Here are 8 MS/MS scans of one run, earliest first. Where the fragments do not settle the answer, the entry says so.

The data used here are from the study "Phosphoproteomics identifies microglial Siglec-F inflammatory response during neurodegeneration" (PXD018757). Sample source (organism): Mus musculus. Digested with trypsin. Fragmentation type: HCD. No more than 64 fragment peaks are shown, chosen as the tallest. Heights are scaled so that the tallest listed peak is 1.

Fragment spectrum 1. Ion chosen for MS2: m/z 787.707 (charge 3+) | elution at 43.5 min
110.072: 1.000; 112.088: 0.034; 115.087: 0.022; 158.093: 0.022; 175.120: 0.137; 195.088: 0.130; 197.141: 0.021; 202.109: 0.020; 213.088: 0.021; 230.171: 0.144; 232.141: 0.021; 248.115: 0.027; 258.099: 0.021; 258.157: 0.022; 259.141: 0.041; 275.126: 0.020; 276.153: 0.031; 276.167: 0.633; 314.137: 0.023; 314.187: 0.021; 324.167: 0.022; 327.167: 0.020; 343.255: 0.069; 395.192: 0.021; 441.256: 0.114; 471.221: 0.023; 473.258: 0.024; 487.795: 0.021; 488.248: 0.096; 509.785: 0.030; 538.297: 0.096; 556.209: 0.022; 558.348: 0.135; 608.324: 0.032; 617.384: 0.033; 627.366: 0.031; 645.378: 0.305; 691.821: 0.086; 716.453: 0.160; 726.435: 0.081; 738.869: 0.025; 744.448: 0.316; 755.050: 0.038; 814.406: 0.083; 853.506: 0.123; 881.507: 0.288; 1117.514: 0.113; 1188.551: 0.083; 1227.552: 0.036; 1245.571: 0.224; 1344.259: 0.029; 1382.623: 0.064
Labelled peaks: 175.120 = y1 +R | 276.167 = y2 +T | 488.248 = y4 +PD | 343.255 = b1 +[TMT6plex]-L | 558.348 = b3 +SQ | 645.378 = b4 +S | 744.448 = b5 +V | 881.507 = b6 +H | 441.256 = b6^2+ | 509.785 = b7^2+ +H | 538.297 = b8^2+ +G | 158.093 = y1-NH3 | 258.157 = y2-H2O | 259.141 = y2-NH3 | 471.221 = y4-NH3 | 814.406 = y8-H3PO4 | 1117.514 = y11-H3PO4 | 1188.551 = y12-H3PO4 | 1245.571 = y13-H3PO4 | 1382.623 = y14-H3PO4 | 691.821 = y14-H3PO4^2+ | 627.366 = b4-H2O | 726.435 = b5-H2O | 608.324 = b10-H2O^2+ | 617.384 = a4 | 716.453 = a5 | 853.506 = a6 | 755.050 = prec-H3PO4^3+ | 195.088 = internal-HG | 213.088 = internal-PD | 275.126 = internal-HH | 314.137 = internal-PDT | 324.167 = internal-SVH | 110.072 = H immonium | 112.088 = R-NH3 immonium | 230.171 = whole tag
Putative peptide: [TMT6plex]-LSQSVHHGASSEGSLS[Phospho]PDTR (medium, 70%); alternatively [TMT6plex]-LSQSVHHGASSEGS[Phospho]LSPDTR (very low, 20%)
Neutral mass: 2360.099 Da

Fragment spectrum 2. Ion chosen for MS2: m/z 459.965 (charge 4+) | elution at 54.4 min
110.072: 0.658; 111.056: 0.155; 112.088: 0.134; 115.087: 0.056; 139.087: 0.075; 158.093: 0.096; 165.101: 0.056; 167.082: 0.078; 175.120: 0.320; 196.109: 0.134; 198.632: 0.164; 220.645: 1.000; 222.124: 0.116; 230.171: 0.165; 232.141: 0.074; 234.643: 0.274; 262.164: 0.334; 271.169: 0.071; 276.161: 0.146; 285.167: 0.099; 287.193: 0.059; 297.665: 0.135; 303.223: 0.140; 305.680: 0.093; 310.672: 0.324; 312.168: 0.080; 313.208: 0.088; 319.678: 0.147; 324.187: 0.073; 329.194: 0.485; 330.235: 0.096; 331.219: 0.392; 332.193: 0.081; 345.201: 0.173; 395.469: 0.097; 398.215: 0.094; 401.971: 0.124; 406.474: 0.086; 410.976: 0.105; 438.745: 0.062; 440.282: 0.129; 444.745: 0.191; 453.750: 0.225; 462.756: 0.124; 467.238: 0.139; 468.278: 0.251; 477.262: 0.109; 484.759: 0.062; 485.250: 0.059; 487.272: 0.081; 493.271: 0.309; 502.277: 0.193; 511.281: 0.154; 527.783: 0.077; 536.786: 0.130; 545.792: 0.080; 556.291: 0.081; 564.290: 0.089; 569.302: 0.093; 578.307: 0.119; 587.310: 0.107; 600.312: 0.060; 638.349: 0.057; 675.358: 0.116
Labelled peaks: 175.120 = y1 +R | 232.141 = y2 +G | 329.194 = y3 +P | 165.101 = y3^2+ | 331.219 = b1 +[TMT6plex]-T | 468.278 = b2 +H | 234.643 = b2^2+ | 158.093 = y1-NH3 | 312.168 = y3-NH3 | 398.215 = y4-H3PO4 | 485.250 = y5-H3PO4 | 453.750 = y9-H3PO4^2+ | 502.277 = y10-H3PO4^2+ | 545.792 = y11-H3PO4^2+ | 276.161 = b3-H3PO4^2+ | 638.349 = b4-H3PO4 | 319.678 = b4-H3PO4^2+ | 303.223 = a1 | 440.282 = a2 | 110.072 = H immonium | 112.088 = R-NH3 immonium | 230.171 = whole tag
Putative peptide: [TMT6plex]-THT[Phospho]SPPRAPSS[Phospho]PGR (low, 45%); alternatively [TMT6plex]-THTS[Phospho]PPRAPSS[Phospho]PGR (low, 40%)
Neutral mass: 1835.831 Da

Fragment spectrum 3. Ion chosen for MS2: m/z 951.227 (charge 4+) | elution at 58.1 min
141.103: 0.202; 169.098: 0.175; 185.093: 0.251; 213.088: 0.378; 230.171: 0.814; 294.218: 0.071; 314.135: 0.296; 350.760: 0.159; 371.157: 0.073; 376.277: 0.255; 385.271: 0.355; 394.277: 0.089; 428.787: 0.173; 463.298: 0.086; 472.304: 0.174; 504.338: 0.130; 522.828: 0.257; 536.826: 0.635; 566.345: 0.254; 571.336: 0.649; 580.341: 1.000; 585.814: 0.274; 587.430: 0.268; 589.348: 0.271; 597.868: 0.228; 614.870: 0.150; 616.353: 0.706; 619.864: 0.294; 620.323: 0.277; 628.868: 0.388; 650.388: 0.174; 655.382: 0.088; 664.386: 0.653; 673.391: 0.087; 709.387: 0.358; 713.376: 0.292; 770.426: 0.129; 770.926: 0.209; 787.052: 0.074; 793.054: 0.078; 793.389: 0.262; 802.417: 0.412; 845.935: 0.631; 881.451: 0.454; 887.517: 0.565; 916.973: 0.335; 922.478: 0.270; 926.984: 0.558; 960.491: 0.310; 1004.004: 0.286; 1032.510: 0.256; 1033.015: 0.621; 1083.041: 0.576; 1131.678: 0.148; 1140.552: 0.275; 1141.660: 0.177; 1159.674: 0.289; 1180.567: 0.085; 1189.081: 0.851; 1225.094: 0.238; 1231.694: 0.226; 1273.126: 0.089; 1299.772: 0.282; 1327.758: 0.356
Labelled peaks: 376.277 = y1 +K[TMT6plex] | 504.338 = y2 +Q | 887.517 = y6 | 1231.694 = y9 +TSR | 616.353 = y9^2+ | 709.387 = y11^2+ +AD | 802.417 = y13^2+ +GE | 845.935 = y14^2+ +S | 881.451 = y15^2+ +A | 916.973 = y16^2+ +A | 960.491 = y17^2+ +S | 1004.004 = y18^2+ +S | 1032.510 = y19^2+ +G | 1083.041 = y20^2+ +T | 1140.552 = y21^2+ +D | 1189.081 = y22^2+ +P | 793.054 = y22^3+ | 1273.126 = y24^2+ +PA | 587.430 = b1 +[TMT6plex]-K[TMT6plex] | 294.218 = b1^2+ | 350.760 = b2^2+ +L | 585.814 = b6^2+ | 713.376 = b9^2+ +SPA | 1180.567 = y22-NH3^2+ | 385.271 = b3-H3PO4^2+ | 428.787 = b4-H3PO4^2+ | 472.304 = b5-H3PO4^2+ | 536.826 = b6-H3PO4^2+ | 1159.674 = b7-H3PO4 | 580.341 = b7-H3PO4^2+ | 620.323 = b7-H2O^2+ | 628.868 = b8-H3PO4^2+ | 1327.758 = b9-H3PO4 | 664.386 = b9-H3PO4^2+ | 770.426 = b11-H3PO4^2+ | 141.103 = internal-PA-CO | 169.098 = internal-PA | 185.093 = internal-SP | 213.088 = internal-PD | 314.135 = internal-ESP | 371.157 = internal-PDTG | 230.171 = whole tag | 770.926 = b11-H3PO4^2+ isotope | 1033.015 = y19^2+ isotope
Putative peptide: [TMT6plex]-K[TMT6plex]LS[Phospho]SSESPAPDTGSSAASGEADTSRPGTQQK[TMT6plex] (low, 50%); alternatively [TMT6plex]-K[TMT6plex]LSS[Phospho]SESPAPDTGSSAASGEADTSRPGTQQK[TMT6plex] (low, 45%)
Neutral mass: 3800.879 Da

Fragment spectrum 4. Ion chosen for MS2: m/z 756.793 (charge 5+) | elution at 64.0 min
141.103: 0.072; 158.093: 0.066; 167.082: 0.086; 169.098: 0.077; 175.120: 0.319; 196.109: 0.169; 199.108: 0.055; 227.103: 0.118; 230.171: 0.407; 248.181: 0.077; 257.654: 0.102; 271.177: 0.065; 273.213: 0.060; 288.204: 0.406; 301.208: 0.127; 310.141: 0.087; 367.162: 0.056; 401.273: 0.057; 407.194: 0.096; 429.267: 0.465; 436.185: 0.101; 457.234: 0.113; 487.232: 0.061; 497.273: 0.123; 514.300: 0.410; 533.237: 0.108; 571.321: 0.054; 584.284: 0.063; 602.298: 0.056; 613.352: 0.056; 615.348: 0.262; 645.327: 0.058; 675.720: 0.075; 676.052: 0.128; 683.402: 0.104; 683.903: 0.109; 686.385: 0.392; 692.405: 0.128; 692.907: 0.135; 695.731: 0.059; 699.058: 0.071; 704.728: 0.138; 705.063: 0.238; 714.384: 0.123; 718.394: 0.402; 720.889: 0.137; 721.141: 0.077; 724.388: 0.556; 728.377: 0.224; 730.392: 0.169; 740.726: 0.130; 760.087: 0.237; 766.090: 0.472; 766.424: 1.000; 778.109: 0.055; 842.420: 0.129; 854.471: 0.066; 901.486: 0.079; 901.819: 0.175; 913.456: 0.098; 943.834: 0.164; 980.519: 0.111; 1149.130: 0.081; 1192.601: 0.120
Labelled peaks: 175.120 = y1 +R | 288.204 = y2 +I | 514.300 = y4 +PE | 257.654 = y4^2+ | 615.348 = y5 +T | 686.385 = y6 +A | 854.471 = y8 +PA | 301.208 = b1 +[TMT6plex]-A | 429.267 = b2 +Q | 613.352 = b4 +PS | 728.377 = b5 +D | 842.420 = b6 +N | 913.456 = b7 +A | 675.720 = b13^3+ | 704.728 = b14^3+ +S | 766.090 = b16^3+ +PS | 901.486 = b20^3+ | 158.093 = y1-NH3 | 271.177 = y2-NH3 | 497.273 = y4-NH3 | 980.519 = y10-H3PO4 | 1192.601 = y12-H3PO4 | 645.327 = y13-H3PO4^2+ | 273.213 = a1 | 401.273 = a2 | 141.103 = internal-AP-CO | 169.098 = internal-AP | 199.108 = internal-TP | 227.103 = internal-PE | 310.141 = internal-PPD | 367.162 = internal-PPDG | 407.194 = internal-PPPD | 230.171 = whole tag | 676.052 = b13^3+ isotope | 705.063 = b14^3+ isotope | 766.424 = b16^3+ isotope | 901.819 = b20^3+ isotope
Putative peptide: [TMT6plex]-AQPSDNAPEK[TMT6plex]GNK[TMT6plex]SPSPPPDGS[Phospho]PAATPEIR (high, 98%)
Elemental formula: C151[13C]12H263N41[15N]3O56P
Neutral mass: 3778.929 Da

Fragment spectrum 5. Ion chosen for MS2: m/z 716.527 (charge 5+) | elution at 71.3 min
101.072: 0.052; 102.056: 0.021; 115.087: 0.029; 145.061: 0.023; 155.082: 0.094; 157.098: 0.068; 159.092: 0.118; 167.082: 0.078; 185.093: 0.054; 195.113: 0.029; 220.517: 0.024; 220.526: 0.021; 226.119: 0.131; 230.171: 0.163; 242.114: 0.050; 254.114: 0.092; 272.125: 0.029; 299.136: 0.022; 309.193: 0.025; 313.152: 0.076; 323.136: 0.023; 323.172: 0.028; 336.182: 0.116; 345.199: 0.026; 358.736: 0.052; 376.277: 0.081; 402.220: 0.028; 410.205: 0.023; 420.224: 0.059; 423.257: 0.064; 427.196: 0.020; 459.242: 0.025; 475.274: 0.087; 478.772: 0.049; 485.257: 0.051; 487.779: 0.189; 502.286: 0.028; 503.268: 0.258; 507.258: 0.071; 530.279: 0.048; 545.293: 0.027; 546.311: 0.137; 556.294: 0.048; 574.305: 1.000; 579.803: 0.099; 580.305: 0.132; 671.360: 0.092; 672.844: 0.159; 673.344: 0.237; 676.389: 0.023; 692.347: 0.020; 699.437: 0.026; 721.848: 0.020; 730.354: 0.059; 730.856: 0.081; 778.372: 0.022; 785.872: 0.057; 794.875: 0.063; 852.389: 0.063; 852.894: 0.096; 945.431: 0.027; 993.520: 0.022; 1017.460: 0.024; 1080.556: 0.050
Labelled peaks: 376.277 = y1 +K[TMT6plex] | 358.736 = y4^2+ +SPR | 423.257 = y5^2+ +E | 487.779 = y6^2+ +E | 545.293 = y7^2+ +D | 345.199 = b1 +[TMT6plex]-D | 402.220 = b2 +G | 503.268 = b3 +T | 574.305 = b4 +A | 671.360 = b5 +P | 993.520 = b8 +PPQ | 1080.556 = b9 +S | 699.437 = y4-NH3 | 478.772 = y6-H2O^2+ | 579.803 = y8-H3PO4^2+ | 672.844 = y9-H3PO4^2+ | 730.354 = y10-H3PO4^2+ | 794.875 = y11-H3PO4^2+ | 852.389 = y12-H3PO4^2+ | 485.257 = b3-H2O | 556.294 = b4-H2O | 475.274 = a3 | 546.311 = a4 | 145.061 = internal-GS | 155.082 = internal-PG | 157.098 = internal-SP-CO | 167.082 = internal-SP-H2O | 185.093 = internal-SP | 195.113 = internal-PP | 226.119 = internal-PQ | 242.114 = internal-SPG | 254.114 = internal-SPS-H2O | 272.125 = internal-SPS | 299.136 = internal-PGSG | 313.152 = internal-PQS | 323.172 = internal-PPQ | 410.205 = internal-PPQS | 420.224 = internal-PPPQ | 427.196 = internal-PGSGQ | 507.258 = internal-PPPQS | 101.072 = Q immonium | 102.056 = E immonium | 159.092 = W immonium | 230.171 = whole tag | 580.305 = y8-H3PO4^2+ isotope | 673.344 = y9-H3PO4^2+ isotope | 730.856 = y10-H3PO4^2+ isotope | 852.894 = y12-H3PO4^2+ isotope
Putative peptide: [TMT6plex]-DGTAPPPQSPSSPGSGQDEDWS[Phospho]DEESPRK[TMT6plex] (high, 99%)
Elemental formula: C141[13C]8H227N38[15N]2O60P
Neutral mass: 3577.599 Da

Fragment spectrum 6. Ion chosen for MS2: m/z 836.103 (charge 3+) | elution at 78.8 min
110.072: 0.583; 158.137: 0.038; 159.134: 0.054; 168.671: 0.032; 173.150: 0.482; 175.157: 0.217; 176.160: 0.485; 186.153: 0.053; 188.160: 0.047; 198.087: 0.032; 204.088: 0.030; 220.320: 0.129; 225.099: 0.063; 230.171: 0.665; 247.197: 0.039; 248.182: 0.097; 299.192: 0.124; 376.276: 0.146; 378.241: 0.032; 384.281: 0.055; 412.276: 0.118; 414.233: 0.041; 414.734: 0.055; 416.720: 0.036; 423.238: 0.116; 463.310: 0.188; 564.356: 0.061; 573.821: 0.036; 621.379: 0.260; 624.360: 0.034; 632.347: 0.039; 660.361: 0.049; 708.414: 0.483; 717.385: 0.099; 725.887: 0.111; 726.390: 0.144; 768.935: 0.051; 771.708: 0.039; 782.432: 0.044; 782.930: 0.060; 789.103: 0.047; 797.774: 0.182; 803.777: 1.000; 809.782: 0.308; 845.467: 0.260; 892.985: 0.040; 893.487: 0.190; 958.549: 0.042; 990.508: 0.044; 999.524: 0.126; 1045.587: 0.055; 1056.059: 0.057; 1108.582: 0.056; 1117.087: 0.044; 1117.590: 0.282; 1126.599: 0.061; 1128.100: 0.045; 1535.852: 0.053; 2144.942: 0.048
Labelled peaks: 376.276 = y1 +K[TMT6plex] | 463.310 = y2 +S | 564.356 = y3 +T | 621.379 = y4 +G | 708.414 = y5 +S | 845.467 = y6 +H | 423.238 = y6^2+ | 958.549 = y7 +L | 1045.587 = y8 +S | 573.821 = y9^2+ +T | 892.985 = y14^2+ | 414.233 = y6-H2O^2+ | 990.508 = y16-NH3^2+ | 412.276 = b2-H3PO4 | 624.360 = b4-H3PO4 | 725.887 = b11-H3PO4^2+ | 782.432 = b12-H3PO4^2+ | 110.072 = H immonium | 230.171 = whole tag | 726.390 = b11-H3PO4^2+ isotope | 782.930 = b12-H3PO4^2+ isotope
Putative peptide: [TMT6plex]-S[Phospho]LPDRTPFHTSLHSGTSK[TMT6plex] (high, 99%)
Elemental formula: C101[13C]8H175N28[15N]2O35P
Neutral mass: 2505.287 Da

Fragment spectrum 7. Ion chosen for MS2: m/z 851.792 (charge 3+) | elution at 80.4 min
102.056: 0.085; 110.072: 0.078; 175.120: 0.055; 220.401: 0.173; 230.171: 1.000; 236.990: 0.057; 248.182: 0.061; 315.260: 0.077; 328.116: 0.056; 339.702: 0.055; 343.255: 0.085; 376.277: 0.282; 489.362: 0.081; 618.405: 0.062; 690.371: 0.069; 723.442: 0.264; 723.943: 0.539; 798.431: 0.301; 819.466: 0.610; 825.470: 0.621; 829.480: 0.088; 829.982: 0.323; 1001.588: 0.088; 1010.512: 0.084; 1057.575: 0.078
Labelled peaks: 376.277 = y1 +K[TMT6plex] | 489.362 = y2 +L | 618.405 = y3 +E | 1001.588 = y7 | 723.442 = y9^2+ +K[TMT6plex]S | 829.480 = y11^2+ +PD | 343.255 = b1 +[TMT6plex]-L | 798.431 = b8-H3PO4 | 1010.512 = b10-H3PO4 | 315.260 = a1 | 102.056 = E immonium | 230.171 = whole tag
Putative peptide: [TMT6plex]-LGTGGGGS[Phospho]PDK[TMT6plex]SPSAQELK[TMT6plex] (medium, 75%); alternatively [TMT6plex]-LGT[Phospho]GGGGSPDK[TMT6plex]SPSAQELK[TMT6plex] (very low, 15%)
Neutral mass: 2552.354 Da

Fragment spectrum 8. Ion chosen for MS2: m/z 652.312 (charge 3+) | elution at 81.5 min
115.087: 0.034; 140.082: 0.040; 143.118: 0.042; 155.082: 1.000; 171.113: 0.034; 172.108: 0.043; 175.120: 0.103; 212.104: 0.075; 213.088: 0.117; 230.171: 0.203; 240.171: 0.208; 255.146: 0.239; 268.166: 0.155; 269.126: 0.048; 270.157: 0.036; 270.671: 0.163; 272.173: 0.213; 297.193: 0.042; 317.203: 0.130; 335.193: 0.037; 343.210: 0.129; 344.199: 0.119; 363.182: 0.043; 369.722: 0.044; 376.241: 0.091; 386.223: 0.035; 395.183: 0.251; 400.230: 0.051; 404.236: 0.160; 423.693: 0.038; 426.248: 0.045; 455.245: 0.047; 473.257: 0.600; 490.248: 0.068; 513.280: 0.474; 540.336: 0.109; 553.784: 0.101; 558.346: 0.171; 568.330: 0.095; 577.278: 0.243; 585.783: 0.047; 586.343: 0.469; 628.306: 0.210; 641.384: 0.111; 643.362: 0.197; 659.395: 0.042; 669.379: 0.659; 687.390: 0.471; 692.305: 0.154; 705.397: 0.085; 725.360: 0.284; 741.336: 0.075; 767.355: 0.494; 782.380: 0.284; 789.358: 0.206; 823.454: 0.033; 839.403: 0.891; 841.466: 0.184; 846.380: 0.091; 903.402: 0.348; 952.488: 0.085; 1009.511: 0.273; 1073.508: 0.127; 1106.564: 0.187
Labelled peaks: 175.120 = y1 +R | 272.173 = y2 +P | 343.210 = y3 +A | 172.108 = y3^2+ | 490.248 = y4 +M[Oxidation] | 577.278 = y5 +S | 692.305 = y6 +D | 789.358 = y7 +P | 395.183 = y7^2+ | 846.380 = y8 +G | 423.693 = y8^2+ | 903.402 = y9 +G | 1073.508 = y11 +GL | 585.783 = y12^2+ +P | 317.203 = b1 +[TMT6plex]-S | 404.236 = b2 +S | 255.146 = y2-NH3 | 426.248 = y4-CH4SO | 513.280 = y5-CH4SO | 628.306 = y6-CH4SO | 725.360 = y7-CH4SO | 363.182 = y7-CH4SO^2+ | 782.380 = y8-CH4SO | 839.403 = y9-CH4SO | 952.488 = y10-CH4SO | 1009.511 = y11-CH4SO | 1106.564 = y12-CH4SO | 553.784 = y12-CH4SO^2+ | 386.223 = b2-H2O | 473.257 = b3-H3PO4 | 586.343 = b4-H3PO4 | 687.390 = b5-H3PO4 | 767.355 = b5-H2O | 841.466 = b7-H3PO4 | 376.241 = a2 | 143.118 = internal-GL-CO | 155.082 = internal-PG | 171.113 = internal-GL | 212.104 = internal-GGP | 213.088 = internal-PD | 268.166 = internal-PGL | 230.171 = whole tag
Putative peptide: [TMT6plex]-SSS[Phospho]LTPGLGGPDSM[Oxidation]APR (fairly high, 95%)
Elemental formula: C75[13C]4H133N21[15N]O31PS
Neutral mass: 1953.914 Da